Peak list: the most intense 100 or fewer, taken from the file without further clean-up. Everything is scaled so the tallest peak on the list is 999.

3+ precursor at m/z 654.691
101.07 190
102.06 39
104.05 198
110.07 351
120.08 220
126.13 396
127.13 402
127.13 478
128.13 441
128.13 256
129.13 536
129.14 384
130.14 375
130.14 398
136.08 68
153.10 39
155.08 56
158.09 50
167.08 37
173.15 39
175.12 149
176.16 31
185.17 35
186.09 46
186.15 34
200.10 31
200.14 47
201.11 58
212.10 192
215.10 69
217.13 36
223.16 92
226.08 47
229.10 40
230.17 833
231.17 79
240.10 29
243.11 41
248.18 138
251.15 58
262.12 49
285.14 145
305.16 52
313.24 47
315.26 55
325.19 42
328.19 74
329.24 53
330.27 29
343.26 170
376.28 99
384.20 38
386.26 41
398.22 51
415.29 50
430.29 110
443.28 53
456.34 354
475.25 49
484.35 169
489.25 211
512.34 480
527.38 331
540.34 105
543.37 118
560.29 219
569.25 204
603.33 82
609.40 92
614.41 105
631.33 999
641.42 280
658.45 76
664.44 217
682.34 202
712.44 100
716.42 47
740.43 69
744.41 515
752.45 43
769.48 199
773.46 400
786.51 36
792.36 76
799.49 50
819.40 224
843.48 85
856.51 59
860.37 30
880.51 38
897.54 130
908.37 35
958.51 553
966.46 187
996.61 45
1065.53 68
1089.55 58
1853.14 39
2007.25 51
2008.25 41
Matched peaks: 101.07 is imm Q, 110.07 is imm H, 120.08 is imm F, 126.13 is tag reporter, 127.13 is tag reporter, 127.13 is tag reporter, 128.13 is tag reporter, 128.13 is tag reporter, 129.13 is tag reporter, 129.14 is tag reporter, 130.14 is tag reporter, 130.14 is tag reporter, 158.09 is y1-NH3, 175.12 is y1, 230.17 is cleaved tag, 231.17 is cleaved tag isotope, 305.16 is y2-NH3, 315.26 is a1, 343.26 is b1, 384.20 is internal VFH, 398.22 is internal FHI, 456.34 is b2, 527.38 is b3, 569.25 is y4, 641.42 is b4, 682.34 is y5, 752.45 is b5-NH3, 769.48 is b5, 819.40 is y6, 880.51 is b6-NH3, 897.54 is b6, 966.46 is y7, 996.61 is b7, 1065.53 is y8
Peptide: [TMT6plex]-LLANQQVFHISC[Carbamidomethyl]FR, 99%
Modified residues: a TMT 6/10/11-plex tag on the N-terminus and carbamidomethylation on C12
Molecular formula: C86[13C]4H141N24[15N]O22S
Theoretical neutral mass: 1961.0508 Da
Explained intensity: 52%
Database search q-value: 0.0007
Organism: Homo sapiens
Precursor neutral mass: 1961.051 Da
Order not fixed by the main ion series: S11-F13

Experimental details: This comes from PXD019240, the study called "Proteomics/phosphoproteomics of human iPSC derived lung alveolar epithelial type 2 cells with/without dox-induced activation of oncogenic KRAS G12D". Organism(s): Homo sapiens. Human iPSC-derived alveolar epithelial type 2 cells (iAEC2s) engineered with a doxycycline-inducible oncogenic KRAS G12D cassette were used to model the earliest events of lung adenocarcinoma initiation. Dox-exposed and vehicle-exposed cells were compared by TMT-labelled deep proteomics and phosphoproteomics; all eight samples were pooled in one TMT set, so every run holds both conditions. The sample: strain: iPSC line with NKX2-1 GFP and SFTPC tdTomato reporters; material: iPSC-derived alveolar epithelial type 2 cells; genotype: doxycycline-inducible KRAS G12D in AAVS1; extract: whole proteome; tmt mix: doxycycline vs vehicle. Digestion of the proteins employed trypsin. The spectra were recorded on Q Exactive HF-X. These are deconvoluted peaks, so an ion of higher charge, the precursor included, can appear at its 1+ m/z.